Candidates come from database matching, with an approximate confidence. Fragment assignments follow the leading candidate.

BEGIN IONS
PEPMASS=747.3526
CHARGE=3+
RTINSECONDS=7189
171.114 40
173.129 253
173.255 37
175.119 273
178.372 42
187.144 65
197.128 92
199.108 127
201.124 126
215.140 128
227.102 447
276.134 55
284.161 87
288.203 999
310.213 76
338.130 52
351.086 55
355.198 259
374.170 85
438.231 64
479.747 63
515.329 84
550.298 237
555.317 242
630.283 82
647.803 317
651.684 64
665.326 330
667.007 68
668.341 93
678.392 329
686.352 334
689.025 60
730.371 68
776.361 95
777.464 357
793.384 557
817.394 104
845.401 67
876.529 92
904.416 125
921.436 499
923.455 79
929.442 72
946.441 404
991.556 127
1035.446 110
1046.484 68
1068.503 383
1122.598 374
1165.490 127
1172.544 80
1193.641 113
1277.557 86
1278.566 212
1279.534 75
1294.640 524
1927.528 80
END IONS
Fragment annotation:
171.114: a2
175.119: y1
197.128: PV internal
199.108: b2
227.102: EP internal
276.134: FQ internal
284.161: PVS internal
288.203: y2
355.198: PVSA internal
374.170: PEF internal
438.231: b5-H2O
550.298: y4
555.317: b6
630.283: PEFQQ internal
647.803: y10++
665.326: y5
668.341: b7-H2O
686.352: b7
776.361: y6-NH3
793.384: y6
817.394: b8
904.416: y7-NH3
921.436: y7
946.441: b9
1068.503: y8
1172.544: b11
Candidate: TPVSAVMMEPEFQQDFDIR
ID confidence: almost certain
Calculated monoisotopic mass: 2239.0289 Da
Precursor mass error: +3.1 ppm
Intensity explained: 61%
Cleavages seen: 12 of 18
Protein match: Lymphocyte antigen 75 (Ly75, Q60767)
Residues: 732-750
Residues whose order the peaks leave open: T1-P2, V3-V6, P10-E11, F16-D17

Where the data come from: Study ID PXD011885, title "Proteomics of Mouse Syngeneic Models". Sample origin: Mus musculus. The sample: strain: EMT6; tumor type: breast cancer; extract: membrane-enriched fraction. Protein cleavage by trypsin. Instrument: Q Exactive (fragmentation by HCD).